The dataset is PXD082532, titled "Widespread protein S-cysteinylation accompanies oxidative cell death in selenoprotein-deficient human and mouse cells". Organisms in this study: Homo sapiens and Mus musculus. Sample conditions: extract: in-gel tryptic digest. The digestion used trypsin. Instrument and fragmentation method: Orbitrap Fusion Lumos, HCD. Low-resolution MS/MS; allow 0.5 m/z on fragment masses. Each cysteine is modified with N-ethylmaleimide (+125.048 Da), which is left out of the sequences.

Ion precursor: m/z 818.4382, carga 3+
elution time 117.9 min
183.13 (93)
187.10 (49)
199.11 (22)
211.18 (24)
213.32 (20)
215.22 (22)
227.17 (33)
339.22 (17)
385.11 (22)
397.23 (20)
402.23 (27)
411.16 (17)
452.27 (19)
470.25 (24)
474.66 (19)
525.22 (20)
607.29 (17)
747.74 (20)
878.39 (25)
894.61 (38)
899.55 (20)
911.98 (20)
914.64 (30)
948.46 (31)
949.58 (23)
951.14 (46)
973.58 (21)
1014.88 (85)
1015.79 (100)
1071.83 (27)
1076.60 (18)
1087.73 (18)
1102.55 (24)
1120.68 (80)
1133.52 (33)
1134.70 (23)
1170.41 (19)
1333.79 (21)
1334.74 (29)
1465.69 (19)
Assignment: DVPIGAIICITVGKPEDIEAFK, 0.99
Mods: only the fixed ones; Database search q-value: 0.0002; Protein match: Dihydrolipoyllysine-residue acetyltransferase component of pyruvate dehydrogenase complex, mitochondrial (DLAT, P10515); Organism: Homo sapiens; Precursor neutral mass: 2452.293 Da; Residues the ladder does not order: D1-V2, P3-I4, G5-A6, I8-I10, T11-V12, P15-D17, I18-E19, A20-K22
Annotation:
183.13 (93) <y3(2+)>
187.10 (49) <a2>
199.11 (22) <unknown>
211.18 (24) <unknown>
213.32 (20) <b4(2+)>
215.22 (22) <b2>
227.17 (33) <unknown>
339.22 (17) <unknown>
385.11 (22) <unknown>
397.23 (20) <a4>
402.23 (27) <unknown>
411.16 (17) <unknown>
452.27 (19) <unknown>
470.25 (24) <unknown>
474.66 (19) <y8(2+)>
525.22 (20) <unknown>
607.29 (17) <y5>
747.74 (20) <unknown>
878.39 (25) <unknown>
894.61 (38) <y15(2+)>
899.55 (20) <unknown>
911.98 (20) <unknown>
914.64 (30) <unknown>
948.46 (31) <y8>
949.58 (23) <y8+i>
951.14 (46) <y16(2+)>
973.58 (21) <unknown>
1014.88 (85) <y18(2+)>
1015.79 (100) <unknown>
1071.83 (27) <y19(2+) or b20-H2O(2+)>
1076.60 (18) <y9>
1087.73 (18) <unknown>
1102.55 (24) <b10-H2O>
1120.68 (80) <b10>
1133.52 (33) <y10>
1134.70 (23) <y10+i>
1170.41 (19) <unknown>
1333.79 (21) <y12>
1334.74 (29) <unknown>
1465.69 (19) <unknown>